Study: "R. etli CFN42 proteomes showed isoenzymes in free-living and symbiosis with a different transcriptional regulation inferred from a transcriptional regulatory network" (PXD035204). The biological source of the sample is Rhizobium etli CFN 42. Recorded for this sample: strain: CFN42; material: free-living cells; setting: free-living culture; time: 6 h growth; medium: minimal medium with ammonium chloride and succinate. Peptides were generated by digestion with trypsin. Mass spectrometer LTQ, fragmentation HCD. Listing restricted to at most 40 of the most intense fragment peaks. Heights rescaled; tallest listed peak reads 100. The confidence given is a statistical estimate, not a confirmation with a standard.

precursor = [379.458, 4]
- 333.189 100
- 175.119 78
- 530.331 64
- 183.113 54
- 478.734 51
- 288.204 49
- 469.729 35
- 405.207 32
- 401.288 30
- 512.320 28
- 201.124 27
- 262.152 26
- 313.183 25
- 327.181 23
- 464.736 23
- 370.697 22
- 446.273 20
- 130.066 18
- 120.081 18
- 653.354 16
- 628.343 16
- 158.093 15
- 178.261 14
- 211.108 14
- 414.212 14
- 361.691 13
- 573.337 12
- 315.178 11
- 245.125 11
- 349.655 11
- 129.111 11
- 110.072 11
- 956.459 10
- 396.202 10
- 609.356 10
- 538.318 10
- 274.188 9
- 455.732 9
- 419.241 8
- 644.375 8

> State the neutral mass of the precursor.
First m/z − 1.00728, then × 4: 1513.803 Da.

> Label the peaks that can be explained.
175.119 (y1) | 262.152 (y2) | 333.189 (y3) | 446.273 (y4) | 419.241 (b3) | 653.354 (b5) | 327.181 (b5++) | 370.697 (b6++) | 414.212 (b7++) | 956.459 (b8) | 478.734 (b8++) | 158.093 (y1-NH3) | 245.125 (y2-NH3) | 315.178 (y3-H2O) | 361.691 (b6-H2O++) | 405.207 (b7-H2O++) | 469.729 (b8-H2O++) | 110.072 (imm(H))

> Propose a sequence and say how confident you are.
1) YRVPHSSELLASR	high, 99%

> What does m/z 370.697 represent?
Ion b6++ is the peak at m/z 370.697: the first 6 residues (YRVPHS), charge 2+.

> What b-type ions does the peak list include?
b3, b5, b6, b7 and b8.

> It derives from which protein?
non-specific protein-tyrosine kinase (pssP, Q2K589), residues 643 to 655.

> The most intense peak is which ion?
The ion y3 gives the peak at m/z 333.189; it corresponds to the last 3 residues (ASR), charge 1+.